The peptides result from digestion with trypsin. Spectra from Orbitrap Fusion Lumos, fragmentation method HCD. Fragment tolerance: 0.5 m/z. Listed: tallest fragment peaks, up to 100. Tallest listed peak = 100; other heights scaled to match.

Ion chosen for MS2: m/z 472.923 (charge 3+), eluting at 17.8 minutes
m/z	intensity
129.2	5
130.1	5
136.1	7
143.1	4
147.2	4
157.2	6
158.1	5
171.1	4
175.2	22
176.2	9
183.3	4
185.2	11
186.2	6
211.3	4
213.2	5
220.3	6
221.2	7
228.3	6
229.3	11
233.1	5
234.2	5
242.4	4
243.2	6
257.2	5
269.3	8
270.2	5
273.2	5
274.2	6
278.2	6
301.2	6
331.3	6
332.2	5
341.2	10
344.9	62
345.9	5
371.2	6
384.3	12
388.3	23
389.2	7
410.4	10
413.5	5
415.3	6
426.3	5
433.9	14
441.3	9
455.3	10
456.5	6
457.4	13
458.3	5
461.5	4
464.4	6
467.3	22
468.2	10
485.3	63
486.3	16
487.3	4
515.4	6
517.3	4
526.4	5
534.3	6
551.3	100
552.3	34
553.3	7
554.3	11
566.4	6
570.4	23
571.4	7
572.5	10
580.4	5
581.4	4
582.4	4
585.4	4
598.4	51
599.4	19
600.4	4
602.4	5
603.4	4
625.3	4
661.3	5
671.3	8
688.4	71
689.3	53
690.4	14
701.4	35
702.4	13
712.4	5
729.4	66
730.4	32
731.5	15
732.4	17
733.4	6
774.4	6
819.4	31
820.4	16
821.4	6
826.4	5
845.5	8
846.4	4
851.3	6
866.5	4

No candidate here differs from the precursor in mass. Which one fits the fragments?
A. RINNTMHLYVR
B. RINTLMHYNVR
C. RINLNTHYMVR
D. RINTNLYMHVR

Choice B, RINTLMHYNVR. Ion types: b and y; matched: 9 for A, 19 for B, 7 for C and 10 for D.

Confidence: high
Identified fragments: a1 129.2, Y immonium 136.1, y1-H2O 157.2, y1 175.2, y2 274.2, y5 2+ 344.9, b3 384.3, y3 388.3, y3 isotope 389.2, y6 2+ 410.4, b7 2+ 433.9, a4 457.4, b4 485.3, b4 isotope 486.3, y8 2+ 517.3, y4 551.3, y4 isotope 552.3, b9 2+ 572.5, b5 598.4, b5 isotope 599.4, y5 688.4, b6 729.4, b6 isotope 730.4, y6 819.4, y6 isotope 820.4, b7 866.5